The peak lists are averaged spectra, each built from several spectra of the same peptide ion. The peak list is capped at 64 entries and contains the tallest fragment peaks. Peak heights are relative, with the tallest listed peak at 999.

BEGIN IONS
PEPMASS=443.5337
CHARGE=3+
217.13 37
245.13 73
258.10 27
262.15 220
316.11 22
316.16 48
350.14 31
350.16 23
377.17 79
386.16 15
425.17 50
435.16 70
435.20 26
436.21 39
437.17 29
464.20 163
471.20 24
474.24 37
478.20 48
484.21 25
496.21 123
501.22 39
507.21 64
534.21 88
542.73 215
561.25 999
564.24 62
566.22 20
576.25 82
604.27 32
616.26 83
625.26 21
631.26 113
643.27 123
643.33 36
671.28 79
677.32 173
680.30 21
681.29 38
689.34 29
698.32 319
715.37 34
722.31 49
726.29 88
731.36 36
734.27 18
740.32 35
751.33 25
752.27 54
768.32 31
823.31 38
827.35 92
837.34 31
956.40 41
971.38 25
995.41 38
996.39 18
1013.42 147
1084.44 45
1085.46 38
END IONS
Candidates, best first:
- PFAGEEHPSDSR [0.99]
Molecular formula: C56H81N17O21
Calculated monoisotopic mass: 1327.5793 Da
Intensity explained: 67%
Order taken from the database: S11-R12
Peak annotations: y2 +SR at 262.15, y3 +D at 377.17, y4 +S at 464.20, y5 +P at 561.25, y6 +H at 698.32, y7 +E at 827.35, y8 +E at 956.40, y9 +G at 1013.42, y9(2+) at 507.21, y10 +A at 1084.44, y10(2+) at 542.73, y11(2+) +F at 616.26, b2 +PF at 245.13, b3 +A at 316.16, b6 +GEE at 631.26, b7 +H at 768.32, b10(2+) +PSD at 534.21, y6-18 at 680.30, y6-17 at 681.29, y9-18 at 995.41, y9-17 at 996.39, b5-18 at 484.21, a2 at 217.13, a7 at 740.32, AGE internal at 258.10, GEE internal at 316.11, HPSD internal at 437.17, y10 iso1 at 1085.46

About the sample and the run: Sample: Zea mays. Note that fragmentation was by CID.